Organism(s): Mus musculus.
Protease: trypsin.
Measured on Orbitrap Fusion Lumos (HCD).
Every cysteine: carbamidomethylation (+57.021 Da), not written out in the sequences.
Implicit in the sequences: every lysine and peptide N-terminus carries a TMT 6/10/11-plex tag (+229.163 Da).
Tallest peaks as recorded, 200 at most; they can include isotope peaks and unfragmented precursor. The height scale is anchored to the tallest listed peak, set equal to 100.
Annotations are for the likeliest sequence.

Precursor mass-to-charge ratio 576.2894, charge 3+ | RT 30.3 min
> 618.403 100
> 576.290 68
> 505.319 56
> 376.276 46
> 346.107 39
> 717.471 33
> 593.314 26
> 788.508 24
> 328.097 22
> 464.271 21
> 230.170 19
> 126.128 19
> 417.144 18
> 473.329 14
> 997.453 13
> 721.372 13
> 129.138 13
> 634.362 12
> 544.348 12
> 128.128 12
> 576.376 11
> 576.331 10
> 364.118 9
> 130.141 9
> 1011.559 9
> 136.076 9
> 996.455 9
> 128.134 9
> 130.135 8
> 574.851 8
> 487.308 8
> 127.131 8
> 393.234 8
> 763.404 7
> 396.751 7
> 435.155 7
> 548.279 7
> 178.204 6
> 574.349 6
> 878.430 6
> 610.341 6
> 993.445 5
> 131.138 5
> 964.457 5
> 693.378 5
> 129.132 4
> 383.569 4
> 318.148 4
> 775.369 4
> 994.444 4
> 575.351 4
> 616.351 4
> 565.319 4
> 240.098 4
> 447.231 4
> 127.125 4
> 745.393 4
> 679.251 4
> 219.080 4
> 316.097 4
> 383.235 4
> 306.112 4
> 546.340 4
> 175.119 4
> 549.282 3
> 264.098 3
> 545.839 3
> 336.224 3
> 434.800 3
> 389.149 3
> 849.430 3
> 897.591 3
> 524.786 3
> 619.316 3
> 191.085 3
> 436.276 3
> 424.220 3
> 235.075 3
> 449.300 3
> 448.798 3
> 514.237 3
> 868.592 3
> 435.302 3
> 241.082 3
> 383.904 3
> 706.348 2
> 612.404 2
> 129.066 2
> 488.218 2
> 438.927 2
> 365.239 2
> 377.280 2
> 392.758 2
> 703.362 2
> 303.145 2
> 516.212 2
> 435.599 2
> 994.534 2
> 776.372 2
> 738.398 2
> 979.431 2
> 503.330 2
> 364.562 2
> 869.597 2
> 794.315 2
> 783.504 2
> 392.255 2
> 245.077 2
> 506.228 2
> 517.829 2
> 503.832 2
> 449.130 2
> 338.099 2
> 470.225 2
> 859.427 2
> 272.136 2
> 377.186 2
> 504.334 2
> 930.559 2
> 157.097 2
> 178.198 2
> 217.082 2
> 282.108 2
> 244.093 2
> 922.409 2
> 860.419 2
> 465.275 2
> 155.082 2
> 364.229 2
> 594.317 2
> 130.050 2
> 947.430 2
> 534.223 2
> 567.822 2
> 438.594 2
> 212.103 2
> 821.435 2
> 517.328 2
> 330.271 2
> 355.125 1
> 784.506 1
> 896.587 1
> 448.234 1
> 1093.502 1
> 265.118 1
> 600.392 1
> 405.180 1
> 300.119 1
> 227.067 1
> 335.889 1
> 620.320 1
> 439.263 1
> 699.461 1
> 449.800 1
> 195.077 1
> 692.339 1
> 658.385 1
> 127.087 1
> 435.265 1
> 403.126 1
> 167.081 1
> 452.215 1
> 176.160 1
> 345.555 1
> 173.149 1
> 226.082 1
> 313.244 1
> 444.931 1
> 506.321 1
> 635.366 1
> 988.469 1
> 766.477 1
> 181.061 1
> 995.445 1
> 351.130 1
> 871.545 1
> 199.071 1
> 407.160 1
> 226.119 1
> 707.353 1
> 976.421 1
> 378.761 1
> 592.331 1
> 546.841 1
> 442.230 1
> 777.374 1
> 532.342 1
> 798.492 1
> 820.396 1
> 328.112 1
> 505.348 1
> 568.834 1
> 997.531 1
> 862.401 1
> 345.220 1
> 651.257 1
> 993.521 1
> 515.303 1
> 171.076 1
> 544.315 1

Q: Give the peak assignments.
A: y1 = 376.276 | y2 = 505.319 | y3 = 634.362 | y4 = 763.404 | y5 = 878.430 | b1 = 393.234 | b2 = 464.271 | b3 = 593.314 | b4 = 721.372 | b5 = 849.430 | b6 = 964.457 | b7 = 1093.502 | y2-H2O = 487.308 | y3-H2O = 616.351 | y4-H2O = 745.393 | y5-H2O = 860.419 | b4-H2O = 703.362 | b6-NH3 = 947.430 | a1 = 365.239 | a2 = 436.276 | a3 = 565.319 | a4 = 693.378 | a5 = 821.435 | p+++ = 576.290 | immonium Y = 136.076 | intact tag = 230.170 | reporter = 126.128 | reporter = 127.125 | reporter = 127.131 | reporter = 128.128 | reporter = 128.134 | reporter = 129.132 | reporter = 129.138 | reporter = 130.135 | reporter = 130.141 | reporter = 131.138 | y1 13C = 377.280 | b2 13C = 465.275 | y2 13C = 506.321 | b3 13C = 594.317 | y3 13C = 635.366

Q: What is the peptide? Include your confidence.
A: YAEQQDEEEK, near certain

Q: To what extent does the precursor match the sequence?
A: A theoretical m/z of 576.2894 puts the error at 0.0 ppm.